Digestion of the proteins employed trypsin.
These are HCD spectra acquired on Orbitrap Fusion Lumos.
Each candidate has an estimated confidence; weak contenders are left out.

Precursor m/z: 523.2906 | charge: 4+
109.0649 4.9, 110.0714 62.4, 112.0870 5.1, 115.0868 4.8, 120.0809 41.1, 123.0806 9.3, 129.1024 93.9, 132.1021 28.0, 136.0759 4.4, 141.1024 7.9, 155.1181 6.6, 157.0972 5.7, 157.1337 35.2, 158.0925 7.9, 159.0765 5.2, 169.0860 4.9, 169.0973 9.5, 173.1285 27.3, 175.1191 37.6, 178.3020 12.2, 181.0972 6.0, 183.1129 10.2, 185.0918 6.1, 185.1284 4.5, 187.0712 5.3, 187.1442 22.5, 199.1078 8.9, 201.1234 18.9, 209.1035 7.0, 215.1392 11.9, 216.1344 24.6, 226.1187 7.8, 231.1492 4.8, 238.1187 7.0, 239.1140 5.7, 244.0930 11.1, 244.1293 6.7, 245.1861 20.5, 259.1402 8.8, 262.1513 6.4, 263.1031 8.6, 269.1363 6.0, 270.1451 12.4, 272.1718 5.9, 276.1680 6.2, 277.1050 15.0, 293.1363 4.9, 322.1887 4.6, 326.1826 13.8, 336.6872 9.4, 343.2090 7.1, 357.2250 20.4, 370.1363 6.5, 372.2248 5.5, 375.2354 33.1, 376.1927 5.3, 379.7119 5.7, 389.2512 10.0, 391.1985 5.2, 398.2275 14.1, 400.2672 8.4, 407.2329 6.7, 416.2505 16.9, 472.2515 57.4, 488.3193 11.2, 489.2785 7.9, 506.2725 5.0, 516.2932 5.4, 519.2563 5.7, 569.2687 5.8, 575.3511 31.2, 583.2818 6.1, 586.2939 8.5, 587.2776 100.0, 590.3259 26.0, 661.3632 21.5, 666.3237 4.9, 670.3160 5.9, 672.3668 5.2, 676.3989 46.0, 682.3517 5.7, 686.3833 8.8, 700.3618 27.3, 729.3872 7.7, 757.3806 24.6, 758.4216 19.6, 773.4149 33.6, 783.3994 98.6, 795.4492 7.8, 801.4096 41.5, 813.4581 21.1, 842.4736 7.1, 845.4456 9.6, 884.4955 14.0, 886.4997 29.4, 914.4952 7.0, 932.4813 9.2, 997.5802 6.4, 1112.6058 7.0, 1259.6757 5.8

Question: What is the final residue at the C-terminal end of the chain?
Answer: Arginine, i.e. R.

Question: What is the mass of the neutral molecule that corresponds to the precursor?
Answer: 2089.133 Da, calculated as (m/z − 1.00728) × 4.

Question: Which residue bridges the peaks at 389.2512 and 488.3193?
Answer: Subtraction gives 99.0681, which matches the residue mass of valine (V) (99.0684).

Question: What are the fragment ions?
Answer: 110.0714 = H immonium | 112.0870 = R-NH3 immonium | 120.0809 = F immonium | 157.1337 = a2 | 158.0925 = y1-NH3 | 175.1191 = y1 | 185.1284 = b2 | 244.0930 = int DAG | 259.1402 = y2-NH3 | 270.1451 = b6-NH3^2 | 276.1680 = y2 | 322.1887 = int LAH | 372.2248 = y3-NH3 | 389.2512 = y3 | 391.1985 = int KFD | 398.2275 = y7-H2O^2 | 407.2329 = y7^2 | 472.2515 = b13^3 | 488.3193 = y4 | 575.3511 = y5 | 676.3989 = y6 | 795.4492 = y7-H2O | 813.4581 = y7 | 884.4955 = y8 | 997.5802 = y9 | 1112.6058 = y10 | 1259.6757 = y11

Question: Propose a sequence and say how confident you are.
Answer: ALKDAGFKFDLAHTSVLTR (99%)